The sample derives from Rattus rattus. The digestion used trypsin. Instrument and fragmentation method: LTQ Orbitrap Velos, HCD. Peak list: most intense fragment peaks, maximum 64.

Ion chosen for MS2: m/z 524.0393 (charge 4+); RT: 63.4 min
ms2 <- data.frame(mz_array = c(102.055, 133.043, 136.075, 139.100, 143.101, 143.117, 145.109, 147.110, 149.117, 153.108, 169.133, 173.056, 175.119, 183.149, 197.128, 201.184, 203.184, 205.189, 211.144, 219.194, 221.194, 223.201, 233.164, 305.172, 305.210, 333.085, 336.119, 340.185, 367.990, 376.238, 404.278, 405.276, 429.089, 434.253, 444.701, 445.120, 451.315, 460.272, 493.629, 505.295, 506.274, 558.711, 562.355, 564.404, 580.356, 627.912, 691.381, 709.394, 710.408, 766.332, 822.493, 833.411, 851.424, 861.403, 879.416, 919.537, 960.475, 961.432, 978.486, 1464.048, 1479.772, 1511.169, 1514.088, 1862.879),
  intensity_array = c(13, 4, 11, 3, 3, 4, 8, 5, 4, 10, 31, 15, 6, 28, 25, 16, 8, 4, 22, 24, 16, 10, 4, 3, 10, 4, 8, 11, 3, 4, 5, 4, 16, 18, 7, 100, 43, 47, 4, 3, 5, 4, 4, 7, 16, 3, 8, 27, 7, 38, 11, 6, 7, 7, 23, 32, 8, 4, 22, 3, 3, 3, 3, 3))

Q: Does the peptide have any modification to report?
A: Yes, the following: an iTRAQ 8-plex tag on the N-terminus, carbamidomethylation on C2 and an iTRAQ 8-plex tag on K13.

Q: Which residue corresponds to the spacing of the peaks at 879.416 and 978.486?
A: A residue mass of 99.068, that of valine (V), matches the observed gap of 99.070.

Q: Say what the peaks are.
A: y1+ +K[iTRAQ8plex] = 451.315, y2+ +E = 580.356, y3+ +E = 709.394, y4+ +L = 822.493, y5+ +P = 919.537, y5++ = 460.272, b1+ +[iTRAQ8plex]-E = 434.253, b4+ +C[Carbamidomethyl]DG = 766.332, b5+ +I = 879.416, b6+ +V = 978.486, y2-H2O+ = 562.355, y3-H2O+ = 691.381, b5-H2O+ = 861.403, b6-H2O+ = 960.475, a5+ = 851.424, int(C[Carbamidomethyl]DG) = 333.085, int(PLE) = 340.185, E immonium = 102.055, C(cam) immonium = 133.043, tag ion = 305.210, y3+ M+1 = 710.408

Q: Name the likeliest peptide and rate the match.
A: [iTRAQ8plex]-EC[Carbamidomethyl]DGIVPVPLEEK[iTRAQ8plex]
Match confidence: 99%

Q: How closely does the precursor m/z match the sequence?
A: The calculated m/z is 524.0407, so the error is -2.6 ppm.

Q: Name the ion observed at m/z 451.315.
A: The signal at m/z 451.315 is annotated y1+: the last residue (K), charge 1+.

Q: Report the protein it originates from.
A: Small ribosomal subunit protein bS6m (Mrps6, F1M6D0, Rattus norvegicus), residues 148 to 160.